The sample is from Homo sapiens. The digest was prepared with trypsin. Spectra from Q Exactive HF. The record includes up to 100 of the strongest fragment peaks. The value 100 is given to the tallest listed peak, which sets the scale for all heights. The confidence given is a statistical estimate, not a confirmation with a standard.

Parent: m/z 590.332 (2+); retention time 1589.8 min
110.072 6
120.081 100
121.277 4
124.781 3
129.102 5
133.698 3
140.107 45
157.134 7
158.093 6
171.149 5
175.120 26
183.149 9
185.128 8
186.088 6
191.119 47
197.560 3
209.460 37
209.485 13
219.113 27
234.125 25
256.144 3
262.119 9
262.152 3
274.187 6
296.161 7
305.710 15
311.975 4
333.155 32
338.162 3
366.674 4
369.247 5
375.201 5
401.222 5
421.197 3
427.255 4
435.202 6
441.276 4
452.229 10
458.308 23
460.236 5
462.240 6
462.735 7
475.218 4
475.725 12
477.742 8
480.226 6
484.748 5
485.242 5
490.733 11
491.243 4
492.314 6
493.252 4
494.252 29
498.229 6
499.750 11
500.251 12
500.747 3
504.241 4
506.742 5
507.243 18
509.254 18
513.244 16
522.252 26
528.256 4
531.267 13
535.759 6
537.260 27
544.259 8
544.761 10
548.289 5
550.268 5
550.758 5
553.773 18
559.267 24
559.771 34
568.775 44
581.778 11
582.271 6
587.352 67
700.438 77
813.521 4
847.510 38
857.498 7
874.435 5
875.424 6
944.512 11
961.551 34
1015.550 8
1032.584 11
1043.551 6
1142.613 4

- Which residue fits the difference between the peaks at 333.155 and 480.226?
  Delta = 147.071; match: phenylalanine (F) (residue mass 147.068).

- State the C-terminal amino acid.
  Arginine [R].

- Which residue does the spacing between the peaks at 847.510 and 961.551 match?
  A gap of 114.041 fits asparagine (N), residue mass 114.043.

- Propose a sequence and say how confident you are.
  FANFIEK(+56.03)VR 90%

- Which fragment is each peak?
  [(120.081, "immonium F"), (158.093, "y1-NH3"), (175.120, "y1"), (186.088, "int(AN)"), (191.119, "a2"), (219.113, "b2"), (234.125, "int(NF-CO)"), (262.119, "int(NF)"), (274.187, "y2"), (333.155, "b3"), (375.201, "int(NFI)"), (427.255, "int(IEK(+56.03))"), (441.276, "y3-NH3"), (452.229, "a4"), (458.308, "y3"), (480.226, "b4"), (587.352, "y4"), (700.438, "y5"), (847.510, "y6"), (944.512, "y7-NH3"), (961.551, "y7"), (1015.550, "y8-NH3"), (1032.584, "y8")]

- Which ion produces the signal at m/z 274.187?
  m/z 274.187 corresponds to y2, i.e. the last 2 residues (VR), charge 1+.